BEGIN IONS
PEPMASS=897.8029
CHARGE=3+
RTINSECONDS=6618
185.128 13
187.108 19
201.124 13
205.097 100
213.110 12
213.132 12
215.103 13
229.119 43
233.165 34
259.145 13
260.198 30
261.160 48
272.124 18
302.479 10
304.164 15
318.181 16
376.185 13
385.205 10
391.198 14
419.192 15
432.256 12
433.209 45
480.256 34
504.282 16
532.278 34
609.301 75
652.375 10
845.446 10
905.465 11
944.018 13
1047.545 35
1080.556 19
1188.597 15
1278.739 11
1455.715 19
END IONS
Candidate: GFIDVSSVSLTLPDGRPLLDEASFR, good
Formula: C120H191N31O39
Monoisotopic mass: 2690.3915 Da
Precursor mass error: -1.7 ppm
Intensity explained: 70%
Bonds covered: 7 of 24
Peptide ends: one end was not made by the enzyme
What each peak is: 480.26 = y4; 609.30 = y5; 1047.55 = y9; 1080.56 = y20^2+; 205.10 = b2; 318.18 = b3; 433.21 = b4; 532.28 = b5; 1455.72 = y13-NH3; 504.28 = a5; 187.11 = internal VS; 201.12 = internal SL; 215.10 = internal DV; 229.12 = internal ID; 233.17 = internal FI-CO; 261.16 = internal FI; 376.19 = internal FID

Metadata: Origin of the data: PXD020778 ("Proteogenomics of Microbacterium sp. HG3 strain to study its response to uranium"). The sample was taken from Microbacterium sp. Conditions of this sample: strain: HG3. Digestion protease: trypsin. Note that the instrument was Q Exactive HF.